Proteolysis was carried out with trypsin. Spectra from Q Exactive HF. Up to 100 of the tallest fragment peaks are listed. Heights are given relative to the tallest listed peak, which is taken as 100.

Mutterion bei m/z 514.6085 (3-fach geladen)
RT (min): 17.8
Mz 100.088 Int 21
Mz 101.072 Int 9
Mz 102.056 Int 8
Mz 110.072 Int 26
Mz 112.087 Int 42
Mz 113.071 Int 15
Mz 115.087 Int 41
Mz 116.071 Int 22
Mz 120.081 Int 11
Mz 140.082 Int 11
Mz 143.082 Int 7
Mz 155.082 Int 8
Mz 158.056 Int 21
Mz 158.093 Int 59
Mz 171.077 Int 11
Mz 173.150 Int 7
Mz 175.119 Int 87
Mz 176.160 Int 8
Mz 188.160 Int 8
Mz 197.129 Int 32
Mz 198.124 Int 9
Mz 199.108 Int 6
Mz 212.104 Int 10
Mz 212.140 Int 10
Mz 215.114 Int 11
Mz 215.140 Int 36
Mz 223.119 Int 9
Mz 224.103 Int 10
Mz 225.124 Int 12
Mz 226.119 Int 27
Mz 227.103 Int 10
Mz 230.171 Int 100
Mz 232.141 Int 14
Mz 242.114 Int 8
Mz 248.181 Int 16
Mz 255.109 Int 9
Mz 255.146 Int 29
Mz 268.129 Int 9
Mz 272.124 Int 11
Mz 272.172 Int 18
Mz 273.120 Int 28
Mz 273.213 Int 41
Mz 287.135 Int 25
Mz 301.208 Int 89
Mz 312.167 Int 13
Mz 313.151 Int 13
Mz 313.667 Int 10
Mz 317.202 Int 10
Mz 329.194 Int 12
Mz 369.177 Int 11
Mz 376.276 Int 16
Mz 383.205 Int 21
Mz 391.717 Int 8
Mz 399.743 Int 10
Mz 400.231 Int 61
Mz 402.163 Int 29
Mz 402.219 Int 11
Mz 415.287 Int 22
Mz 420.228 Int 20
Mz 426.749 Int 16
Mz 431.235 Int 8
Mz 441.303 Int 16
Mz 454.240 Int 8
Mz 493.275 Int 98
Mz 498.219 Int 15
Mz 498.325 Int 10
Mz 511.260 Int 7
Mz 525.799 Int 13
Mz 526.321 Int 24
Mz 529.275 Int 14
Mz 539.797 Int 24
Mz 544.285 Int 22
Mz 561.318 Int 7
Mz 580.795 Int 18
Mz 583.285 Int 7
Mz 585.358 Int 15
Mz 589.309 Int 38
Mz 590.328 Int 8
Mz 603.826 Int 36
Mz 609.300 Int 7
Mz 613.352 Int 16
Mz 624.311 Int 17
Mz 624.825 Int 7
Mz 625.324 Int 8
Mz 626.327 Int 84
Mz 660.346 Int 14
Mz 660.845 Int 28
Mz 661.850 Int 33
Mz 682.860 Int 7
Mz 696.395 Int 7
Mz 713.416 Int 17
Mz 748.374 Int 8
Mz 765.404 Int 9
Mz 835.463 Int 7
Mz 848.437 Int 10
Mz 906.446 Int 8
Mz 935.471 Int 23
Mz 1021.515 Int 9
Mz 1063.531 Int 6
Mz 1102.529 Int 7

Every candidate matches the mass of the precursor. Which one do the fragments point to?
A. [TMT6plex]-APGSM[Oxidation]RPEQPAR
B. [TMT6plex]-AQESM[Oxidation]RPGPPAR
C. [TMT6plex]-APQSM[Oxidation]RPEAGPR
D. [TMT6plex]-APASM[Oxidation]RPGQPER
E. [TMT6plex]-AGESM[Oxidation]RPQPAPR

Answer: C ([TMT6plex]-APQSM[Oxidation]RPEAGPR). Matching b and y ions: 2 for A, 3 for B, 11 for C, 4 for D and 4 for E.

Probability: 0.99
Fragment ions: 101.072: Q immonium, 102.056: E immonium, 112.087: R-NH3 immonium, 158.093: y1-NH3+, 175.119: y1+, 226.119: AGP internal, 230.171: tag ion, 255.146: y2-NH3+, 272.172: y2+, 273.213: a1+, 301.208: b1+, 312.167: y3-NH3+, 313.151: PQS internal, 313.667: y6++, 329.194: y3+, 383.205: y4-NH3+, 391.717: y7++, 400.231: y4+, 454.240: RPEA internal, 493.275: p-CH4SO+++, 498.325: a3+, 511.260: y5-H2O+, 526.321: b3+, 529.275: y5+, 585.358: a4+, 609.300: y6-NH3+, 613.352: b4+, 626.327: y6+, 765.404: y7-NH3+